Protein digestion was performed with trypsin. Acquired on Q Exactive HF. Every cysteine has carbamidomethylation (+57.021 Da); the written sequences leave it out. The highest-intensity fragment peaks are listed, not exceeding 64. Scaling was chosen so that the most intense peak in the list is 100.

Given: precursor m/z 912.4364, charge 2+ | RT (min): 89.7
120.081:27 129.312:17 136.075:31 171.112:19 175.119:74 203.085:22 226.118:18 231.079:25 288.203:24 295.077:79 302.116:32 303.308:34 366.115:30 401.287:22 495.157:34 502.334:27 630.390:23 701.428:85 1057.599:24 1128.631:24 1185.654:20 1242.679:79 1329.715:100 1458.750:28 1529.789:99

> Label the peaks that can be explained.
175.119 is y1 +R; 288.203 is y2 +I; 401.287 is y3 +L; 502.334 is y4 +T; 630.390 is y5 +Q; 701.428 is y6 +A; 1057.599 is y9 +DQI; 1128.631 is y10 +A; 1185.654 is y11 +G; 1242.679 is y12 +G; 1329.715 is y13 +S; 1458.750 is y14 +E; 1529.789 is y15 +A; 295.077 is b2 +M[Oxidation]M[Oxidation]; 366.115 is b3 +A; 495.157 is b4 +E; 231.079 is b2-CH4SO; 302.116 is b3-CH4SO

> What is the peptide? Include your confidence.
{"M[Oxidation]M[Oxidation]AESGGADQIAQTLIR": 0.99}

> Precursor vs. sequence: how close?
The error is +1.6 ppm, given a calculated m/z of 912.4349.

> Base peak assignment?
The m/z 1329.715 peak is y13, meaning the last 13 residues (SGGADQIAQTLIR), charge 1+.

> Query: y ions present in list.
y1, y2, y3, y4, y5, y6, y9, y10, y11, y12, y13, y14 and y15.

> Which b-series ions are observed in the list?
b2, b3 and b4.